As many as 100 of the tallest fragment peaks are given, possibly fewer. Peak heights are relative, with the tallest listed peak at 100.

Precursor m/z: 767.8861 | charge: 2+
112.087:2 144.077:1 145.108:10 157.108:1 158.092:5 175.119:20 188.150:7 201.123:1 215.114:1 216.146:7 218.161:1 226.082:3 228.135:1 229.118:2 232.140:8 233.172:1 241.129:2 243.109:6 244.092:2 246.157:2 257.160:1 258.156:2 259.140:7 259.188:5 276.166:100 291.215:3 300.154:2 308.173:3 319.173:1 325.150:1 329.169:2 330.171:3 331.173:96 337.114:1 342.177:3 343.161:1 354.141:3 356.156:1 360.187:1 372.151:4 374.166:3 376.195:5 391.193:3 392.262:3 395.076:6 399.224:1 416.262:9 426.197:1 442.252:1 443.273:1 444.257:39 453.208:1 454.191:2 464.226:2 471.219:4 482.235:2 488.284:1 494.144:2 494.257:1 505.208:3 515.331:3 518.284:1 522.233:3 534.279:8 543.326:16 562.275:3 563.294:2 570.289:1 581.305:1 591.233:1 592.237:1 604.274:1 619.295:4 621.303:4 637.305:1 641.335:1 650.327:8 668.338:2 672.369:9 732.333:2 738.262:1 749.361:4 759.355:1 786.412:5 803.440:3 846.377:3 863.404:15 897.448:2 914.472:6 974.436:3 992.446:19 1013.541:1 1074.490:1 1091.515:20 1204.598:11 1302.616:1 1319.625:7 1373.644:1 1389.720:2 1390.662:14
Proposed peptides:
1) [iTRAQ4plex]-ADIVENQVMDTR	99%
Molecular formula: C60[13C]3H107N18[15N]O23S
Precursor mass error: -0.2 ppm
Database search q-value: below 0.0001
Protein match: Glutathione S-transferase Mu 1 (Gstm1, P10649)
Protein positions: 97-108
Precursor neutral mass: 1533.758 Da
Order not shown by the fragments: none
Matched peaks: 112.087 -> R-NH3 immonium, 145.108 -> whole tag, 157.108 -> y(1)-H2O, 158.092 -> y(1)-NH3, 175.119 -> y(1), 188.150 -> a(1), 201.123 -> DI-CO internal, 215.114 -> NQ-CO internal, 216.146 -> b(1), 226.082 -> EN-H2O internal, 228.135 -> QV internal, 229.118 -> DI internal, 243.109 -> NQ internal, 244.092 -> EN internal, 258.156 -> y(2)-H2O, 259.140 -> y(2)-NH3, 276.166 -> y(2), 325.150 -> VEN-H2O internal, 331.173 -> b(2), 342.177 -> NQV internal, 343.161 -> VEN internal, 354.141 -> ENQ-H2O internal, 372.151 -> ENQ internal, 374.166 -> y(3)-NH3, 391.193 -> y(3), 416.262 -> a(3), 444.257 -> b(3), 471.219 -> VENQ internal, 505.208 -> y(4)-NH3, 515.331 -> a(4), 522.233 -> y(4), 543.326 -> b(4), 604.274 -> y(5)-NH3, 621.303 -> y(5), 672.369 -> b(5), 732.333 -> y(6)-NH3, 749.361 -> y(6), 786.412 -> b(6), 846.377 -> y(7)-NH3, 863.404 -> y(7), 897.448 -> b(7)-NH3, 914.472 -> b(7), 974.436 -> y(8)-H2O, 992.446 -> y(8), 1013.541 -> b(8), 1074.490 -> y(9)-NH3, 1091.515 -> y(9), 1204.598 -> y(10), 1319.625 -> y(11)

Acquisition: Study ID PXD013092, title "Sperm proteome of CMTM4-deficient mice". Sample species: Mus musculus. Sample conditions: material: sperm; itraq mix: Cmtm4 knockout and wild type. Protein digestion was performed with trypsin. Note that the instrument was Q Exactive.